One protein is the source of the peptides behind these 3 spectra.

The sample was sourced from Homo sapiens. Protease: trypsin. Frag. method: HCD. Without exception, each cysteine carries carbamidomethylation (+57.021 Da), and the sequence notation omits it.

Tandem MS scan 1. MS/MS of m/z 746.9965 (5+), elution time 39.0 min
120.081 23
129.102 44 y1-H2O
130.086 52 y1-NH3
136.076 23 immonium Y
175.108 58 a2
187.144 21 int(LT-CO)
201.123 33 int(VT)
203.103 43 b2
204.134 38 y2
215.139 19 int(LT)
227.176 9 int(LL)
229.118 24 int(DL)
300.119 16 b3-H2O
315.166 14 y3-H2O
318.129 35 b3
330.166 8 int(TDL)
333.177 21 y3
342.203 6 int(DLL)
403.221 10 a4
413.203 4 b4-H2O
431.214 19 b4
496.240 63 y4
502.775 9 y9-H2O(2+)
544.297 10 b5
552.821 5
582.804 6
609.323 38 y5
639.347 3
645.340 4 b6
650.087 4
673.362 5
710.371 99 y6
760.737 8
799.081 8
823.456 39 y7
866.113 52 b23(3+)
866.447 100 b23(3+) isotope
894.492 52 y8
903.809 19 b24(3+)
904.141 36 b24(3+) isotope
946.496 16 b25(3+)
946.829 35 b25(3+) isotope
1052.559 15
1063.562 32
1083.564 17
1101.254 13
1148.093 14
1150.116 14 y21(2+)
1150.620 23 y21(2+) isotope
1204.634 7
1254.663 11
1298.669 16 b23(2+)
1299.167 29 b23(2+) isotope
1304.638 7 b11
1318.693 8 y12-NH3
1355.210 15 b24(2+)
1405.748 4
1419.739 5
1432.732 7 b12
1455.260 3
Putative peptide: TTDLLTDWEKTKPVTGNLRPEEALQALTIYEGK
Confidence: very strong

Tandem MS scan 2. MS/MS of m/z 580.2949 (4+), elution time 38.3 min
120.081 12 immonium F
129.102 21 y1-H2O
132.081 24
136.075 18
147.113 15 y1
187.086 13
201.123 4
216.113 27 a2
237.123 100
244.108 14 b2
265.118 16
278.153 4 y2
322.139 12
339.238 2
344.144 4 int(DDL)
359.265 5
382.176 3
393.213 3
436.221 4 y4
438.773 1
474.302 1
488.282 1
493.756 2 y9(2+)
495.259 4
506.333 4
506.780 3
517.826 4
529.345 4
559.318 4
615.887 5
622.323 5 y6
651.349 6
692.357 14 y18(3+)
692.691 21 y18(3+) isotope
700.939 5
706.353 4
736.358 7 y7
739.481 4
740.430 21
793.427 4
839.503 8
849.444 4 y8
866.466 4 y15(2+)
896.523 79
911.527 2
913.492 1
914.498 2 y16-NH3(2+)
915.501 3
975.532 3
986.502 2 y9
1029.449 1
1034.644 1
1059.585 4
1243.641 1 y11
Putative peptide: GWDDLFNKVKEHINSVSAMK
Confidence: very strong

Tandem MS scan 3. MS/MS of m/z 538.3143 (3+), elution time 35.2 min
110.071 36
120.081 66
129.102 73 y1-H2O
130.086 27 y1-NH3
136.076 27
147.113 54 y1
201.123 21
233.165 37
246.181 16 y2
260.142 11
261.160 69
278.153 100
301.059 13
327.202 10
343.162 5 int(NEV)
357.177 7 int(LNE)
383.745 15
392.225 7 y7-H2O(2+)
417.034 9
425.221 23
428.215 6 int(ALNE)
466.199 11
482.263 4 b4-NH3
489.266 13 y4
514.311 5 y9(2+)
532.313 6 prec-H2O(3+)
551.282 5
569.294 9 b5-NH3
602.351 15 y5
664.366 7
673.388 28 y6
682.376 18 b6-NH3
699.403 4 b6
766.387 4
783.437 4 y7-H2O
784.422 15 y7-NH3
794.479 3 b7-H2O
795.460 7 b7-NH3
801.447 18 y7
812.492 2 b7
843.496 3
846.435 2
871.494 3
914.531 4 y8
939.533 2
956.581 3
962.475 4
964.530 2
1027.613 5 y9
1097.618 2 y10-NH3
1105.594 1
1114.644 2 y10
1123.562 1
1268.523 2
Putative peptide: QLEKSLLQALNEVK
Confidence: very strong

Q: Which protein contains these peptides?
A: Cytoplasmic dynein 1 heavy chain 1 (DYNC1H1, Q14204).